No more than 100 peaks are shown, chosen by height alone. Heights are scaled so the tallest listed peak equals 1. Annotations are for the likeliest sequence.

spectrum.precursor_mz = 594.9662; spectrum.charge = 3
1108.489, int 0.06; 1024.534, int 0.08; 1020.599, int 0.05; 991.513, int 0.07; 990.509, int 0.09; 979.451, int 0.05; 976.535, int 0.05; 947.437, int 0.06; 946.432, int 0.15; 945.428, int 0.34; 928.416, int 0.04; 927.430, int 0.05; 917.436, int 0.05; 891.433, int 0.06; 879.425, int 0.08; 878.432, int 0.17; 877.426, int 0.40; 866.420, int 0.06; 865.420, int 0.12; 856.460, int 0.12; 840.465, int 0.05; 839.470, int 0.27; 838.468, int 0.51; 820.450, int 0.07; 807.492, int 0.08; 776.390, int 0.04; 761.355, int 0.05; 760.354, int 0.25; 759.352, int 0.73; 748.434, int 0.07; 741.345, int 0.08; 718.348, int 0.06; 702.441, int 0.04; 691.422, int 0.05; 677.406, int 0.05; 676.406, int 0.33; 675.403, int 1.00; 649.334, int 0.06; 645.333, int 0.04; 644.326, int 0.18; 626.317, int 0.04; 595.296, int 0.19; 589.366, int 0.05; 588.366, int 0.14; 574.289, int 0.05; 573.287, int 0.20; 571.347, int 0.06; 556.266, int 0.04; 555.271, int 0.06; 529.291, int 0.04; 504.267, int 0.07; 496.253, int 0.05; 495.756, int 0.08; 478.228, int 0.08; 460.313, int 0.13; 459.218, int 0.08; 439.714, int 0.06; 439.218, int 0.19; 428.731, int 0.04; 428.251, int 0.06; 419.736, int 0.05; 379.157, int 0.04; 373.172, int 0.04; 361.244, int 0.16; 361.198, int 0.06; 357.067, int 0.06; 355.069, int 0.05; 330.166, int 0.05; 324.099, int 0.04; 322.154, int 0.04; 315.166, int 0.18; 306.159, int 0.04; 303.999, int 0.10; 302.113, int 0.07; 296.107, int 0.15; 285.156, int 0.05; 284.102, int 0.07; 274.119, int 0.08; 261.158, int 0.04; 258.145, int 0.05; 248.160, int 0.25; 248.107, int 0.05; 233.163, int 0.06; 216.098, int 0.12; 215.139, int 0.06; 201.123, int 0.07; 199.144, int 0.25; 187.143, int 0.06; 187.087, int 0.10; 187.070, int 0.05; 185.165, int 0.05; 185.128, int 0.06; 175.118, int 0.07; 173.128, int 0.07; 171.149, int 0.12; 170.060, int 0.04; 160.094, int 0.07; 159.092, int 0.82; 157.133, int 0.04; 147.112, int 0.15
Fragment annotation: y1 147.112 | y2 248.160 | y3 361.244 | y4 460.313 | y5 588.366 | y6 675.403 | y7 838.468 | y7(2+) 419.736 | y8 1024.534 | b2 258.145 | b3 373.172 | b3(2+) 187.087 | b5 573.287 | b6 644.326 | b7 759.352 | b8 945.428 | b9 1108.489 | y5-NH3 571.347 | y7-H2O 820.450 | y8-NH3(2+) 504.267 | b5-H2O 555.271 | b5-NH3 556.266 | b6-H2O 626.317 | b7-H2O 741.345 | b8-H2O 927.430 | a8 917.436 | internal LA-CO 157.133 | internal SL-CO 173.128 | internal LA 185.128 | internal AD 187.070 | internal IT-CO 187.143 | internal SL 201.123 | internal IT 215.139 | internal SQ 216.098 | internal DW-CO 274.119 | internal DW 302.113 | internal SQV 315.166 | internal SQVI 428.251 | internal YSQV 478.228 | immonium W 159.092 | immonium W+i 160.094 | b5+i 574.289 | y5+i 589.366 | b6+i 645.333 | y6+i 676.406 | y6+2i 677.406 | b7+i 760.354 | b7+2i 761.355 | y7+i 839.470 | b8+i 946.432 | b8+2i 947.437
Candidate peptides:
1. KEDSLADWYSQVITK [high]
Precursor mass error: -3.8 ppm | Share of listed intensity explained: 66% | Taxon: Bos taurus | Order not shown by the fragments: K1-E2, S4-L5

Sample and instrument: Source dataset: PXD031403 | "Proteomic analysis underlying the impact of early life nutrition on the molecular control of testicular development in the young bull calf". Biological source: Bos taurus. Testis tissue homogenized, digested with PreOmics iST kit; label-free DDA on Q Exactive HF-X with M-Class UPLC, C18 column, 85 min gradient. Digested with trypsin. Fragmented by HCD.